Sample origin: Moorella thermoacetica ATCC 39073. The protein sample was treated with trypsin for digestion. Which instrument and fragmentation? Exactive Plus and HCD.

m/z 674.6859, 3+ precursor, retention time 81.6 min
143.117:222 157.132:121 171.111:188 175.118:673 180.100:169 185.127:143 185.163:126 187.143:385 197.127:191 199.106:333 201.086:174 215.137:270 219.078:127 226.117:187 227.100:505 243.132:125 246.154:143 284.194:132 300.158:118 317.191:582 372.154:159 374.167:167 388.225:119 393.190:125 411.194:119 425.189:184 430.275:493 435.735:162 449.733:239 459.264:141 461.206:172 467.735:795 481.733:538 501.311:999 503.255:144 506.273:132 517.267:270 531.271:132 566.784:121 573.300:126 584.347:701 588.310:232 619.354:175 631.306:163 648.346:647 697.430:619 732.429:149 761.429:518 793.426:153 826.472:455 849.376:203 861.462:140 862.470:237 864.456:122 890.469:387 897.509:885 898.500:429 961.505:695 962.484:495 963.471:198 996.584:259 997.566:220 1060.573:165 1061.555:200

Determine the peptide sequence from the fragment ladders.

The precursor sits at m/z 674.6859 with charge 3+, so the neutral mass is 2021.036 Da.

Reading from the C-terminal end, the y series starts at water plus a proton (19.018):
y1 175.118: +156.100 = R
y2 246.154: +71.036 = A
y3 317.191: +71.037 = A
y4 430.275: +113.084 = L/I
y5 501.311: +71.036 = A
y6 648.346: +147.035 = M(+15.99)
y7 761.429: +113.083 = L/I
y8 890.469: +129.040 = E
y9 961.505: +71.036 = A
y10 1060.573: +99.068 = V
Remaining mass between the last y ion and MH+: 961.47 = an unread stretch

b-ion series, N-terminus onward, starting at 1.007 (a proton):
b2 227.100: +226.093 = possibly E + P (order not shown)
b3 374.167: +147.067 = F
b5 573.300: +199.133 = possibly A + K (order not shown)
b7 849.376: +276.076 = possibly E + M(+15.99) (order not shown)

b 849.376 plus y 1060.573 differs from the neutral mass plus two protons by 113.10 = L/I

What the steps support is [gap 226.093]F[gap 199.133][gap 276.076]LVAELM[+15.9949]ALAAR; they leave the rest open. L is written for L/I.

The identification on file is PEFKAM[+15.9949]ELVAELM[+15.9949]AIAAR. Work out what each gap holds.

226.093 = PE (calculated 226.095)
199.133 = KA (calculated 199.132)
276.076 = M[+15.9949]E (calculated 276.078)
The whole peptide comes to 2021.033 Da, against 2021.036 measured.

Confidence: 99%
Explained peaks:
  175.118 y1+
  246.154 y2+
  317.191 y3+
  430.275 y4+
  501.311 y5+
  648.346 y6+
  761.429 y7+
  890.469 y8+
  961.505 y9+
  1060.573 y10+
  227.100 b2+
  374.167 b3+
  573.300 b5+
  849.376 b7+
  425.189 b7++
  481.733 b8++
  531.271 b9++
  566.784 b10++
  631.306 b11++
  584.347 y6-CH4SO+
  697.430 y7-CH4SO+
  826.472 y8-CH4SO+
  897.509 y9-CH4SO+
  199.106 a2+
  143.117 VA-CO internal
  157.132 AI-CO internal
  171.111 VA internal
  185.127 AI internal
  201.086 AE internal
  215.137 EL-CO internal
  219.078 AM[+15.9949] internal
  243.132 EL internal
  284.194 LVA internal
  461.206 AM[+15.9949]EL internal
Likely also present: YIRPLSMPQSLILLMSR, 3+, precursor 673.38. Ions: y3+ 393.190, y4+ 506.273, y5+ 619.354, b7+ 861.462